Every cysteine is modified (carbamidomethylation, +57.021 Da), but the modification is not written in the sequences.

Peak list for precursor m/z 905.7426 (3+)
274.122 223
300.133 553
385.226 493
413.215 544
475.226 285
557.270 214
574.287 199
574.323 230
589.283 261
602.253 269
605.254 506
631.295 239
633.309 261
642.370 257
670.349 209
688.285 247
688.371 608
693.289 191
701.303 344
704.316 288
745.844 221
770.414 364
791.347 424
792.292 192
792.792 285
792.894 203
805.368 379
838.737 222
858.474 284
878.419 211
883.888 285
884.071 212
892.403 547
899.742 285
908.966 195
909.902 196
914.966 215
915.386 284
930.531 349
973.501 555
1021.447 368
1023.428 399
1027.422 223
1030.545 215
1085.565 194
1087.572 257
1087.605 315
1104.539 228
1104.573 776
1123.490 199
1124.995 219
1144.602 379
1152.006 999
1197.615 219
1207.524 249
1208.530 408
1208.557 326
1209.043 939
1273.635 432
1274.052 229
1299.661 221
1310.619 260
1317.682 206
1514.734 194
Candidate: PAMIGSLTDGSTETFWESGDEDKNK (0.99)
Molecular formula: C115H175N29O45S | Monoisotopic mass: 2714.2018 Da | Precursor mass error: +1.6 ppm | Matched intensity: 32% | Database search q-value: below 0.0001 | From protein: E3 ubiquitin-protein ligase MYCBP2 (MYCBP2, O75592) | Residues: 3754-3778 | Protein's organism: Homo sapiens | Residues the ladder does not order: P1-A2, T8-D9, G10-F15, G19-D20, E21-K25
Matched peaks: y(21)²⁺ at 1152.006, b(3) at 300.133, y(8) at 892.403, b(4) at 413.215, a(4) at 385.226, y(22)²⁺ at 1208.530, y(18)²⁺ at 1023.428, y(7) at 805.368, y(9) at 1021.447, precursor-H2O³⁺ at 899.742, y(16)²⁺ at 915.386, y(5) at 633.309, y(10) at 1207.524, y(23)²⁺ at 1274.052, b(6) at 557.270, b(7) at 670.349, y(20)²⁺ at 1123.490

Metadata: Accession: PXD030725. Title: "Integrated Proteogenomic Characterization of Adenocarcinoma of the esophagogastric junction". The biological material was derived from Homo sapiens. Conditions of this sample: material: esophagogastric junction tissue. For digestion, trypsin was used. The instrument in this experiment was autoflex.